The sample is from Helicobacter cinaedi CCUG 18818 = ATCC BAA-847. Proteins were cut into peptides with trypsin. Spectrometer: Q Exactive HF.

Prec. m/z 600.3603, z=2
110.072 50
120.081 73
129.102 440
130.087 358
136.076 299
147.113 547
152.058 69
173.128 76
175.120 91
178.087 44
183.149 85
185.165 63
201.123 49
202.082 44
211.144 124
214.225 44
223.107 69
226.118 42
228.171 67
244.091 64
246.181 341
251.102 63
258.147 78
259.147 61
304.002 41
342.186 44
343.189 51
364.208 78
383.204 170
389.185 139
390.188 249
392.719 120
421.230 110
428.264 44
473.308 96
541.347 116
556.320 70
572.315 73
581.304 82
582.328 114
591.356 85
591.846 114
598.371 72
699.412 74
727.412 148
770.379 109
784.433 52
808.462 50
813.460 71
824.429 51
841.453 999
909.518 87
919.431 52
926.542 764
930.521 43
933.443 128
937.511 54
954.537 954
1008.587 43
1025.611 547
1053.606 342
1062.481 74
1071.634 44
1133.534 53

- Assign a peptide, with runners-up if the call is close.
  1) RLSALGEGGLVK [confident]

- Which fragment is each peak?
  * 129.102 = y1-18
* 130.087 = y1-17
* 147.113 = y1
* 173.128 = LS-28 internal
* 201.123 = LS internal
* 228.171 = y2-18
* 244.091 = GEG internal
* 246.181 = y2
* 364.208 = b7(2+)
* 392.719 = b8(2+)
* 421.230 = b9(2+)
* 428.264 = b4
* 473.308 = y5
* 541.347 = b5
* 591.356 = precursor-18(2+)
* 591.846 = precursor-17(2+)
* 598.371 = b6
* 699.412 = a7
* 727.412 = b7
* 784.433 = b8
* 813.460 = a9
* 824.429 = b9-17
* 841.453 = b9
* 926.542 = a10
* 930.521 = y10
* 937.511 = b10-17
* 954.537 = b10
* 1025.611 = a11
* 1053.606 = b11